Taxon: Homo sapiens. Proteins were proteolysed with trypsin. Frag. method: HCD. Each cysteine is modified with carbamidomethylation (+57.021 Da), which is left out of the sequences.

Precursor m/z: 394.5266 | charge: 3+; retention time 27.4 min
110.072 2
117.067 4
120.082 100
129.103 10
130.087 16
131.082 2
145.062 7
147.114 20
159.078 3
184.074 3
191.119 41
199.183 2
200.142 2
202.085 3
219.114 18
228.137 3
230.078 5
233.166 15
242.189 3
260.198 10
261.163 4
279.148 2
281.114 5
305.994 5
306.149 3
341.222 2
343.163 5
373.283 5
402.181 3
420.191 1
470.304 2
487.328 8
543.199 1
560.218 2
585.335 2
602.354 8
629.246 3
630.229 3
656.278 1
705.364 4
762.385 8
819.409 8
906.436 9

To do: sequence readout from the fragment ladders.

Precursor m/z 394.5266 at 3+ works out to 1180.558 Da neutral mass.

Series: y; read from: C-terminus; start: water plus a proton (19.018):
y1 147.114: +128.096 = K
y2 260.198: +113.084 = L/I
y3 373.283: +113.085 = L/I
y4 487.328: +114.045 = N
y5 602.354: +115.026 = D
y6 762.385: +160.031 = C(+57.02)
y7 819.409: +57.024 = G
From the last y ion up to MH+: 362.16 = a gap (residues unknown)

Stepping through the b ions from the N-terminus, beginning from a proton (1.007):
b2 219.114: +218.107 = a gap that fits A + F (order open)
b3 306.149: +87.035 = S
b ion 420.191: +114.042 = a gap consistent with N, or G + G

Joining the ladders at b 306.149 and y 819.409: 57.01 = G

Together the steps give [218.107 Da]SGGCDNLLK, with each open stretch written as its mass. Read L as L or I.

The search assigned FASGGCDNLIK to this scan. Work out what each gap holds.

218.107 = FA (calculated 218.106)
Its calculated mass is 1180.555 Da, and the precursor gives 1180.558.

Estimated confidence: very high
Labelled peaks: 147.114 y1 +K, 260.198 y2 +I, 373.283 y3 +L, 487.328 y4 +N, 602.354 y5 +D, 762.385 y6 +C, 819.409 y7 +G, 219.114 b2 +FA, 306.149 b3 +S, 420.191 b5 +GG, 129.103 y1-18, 130.087 y1-17, 242.189 y2-18, 470.304 y4-17, 402.181 b5-18, 191.119 a2, 117.067 internal-SG-28, 131.082 internal-AS-28, 145.062 internal-SG, 159.078 internal-AS, 184.074 internal-SGG-18, 200.142 internal-NL-28, 202.085 internal-SGG, 228.137 internal-NL, 230.078 internal-DN, 341.222 internal-NLI, 343.163 internal-DNL, 120.082 F immonium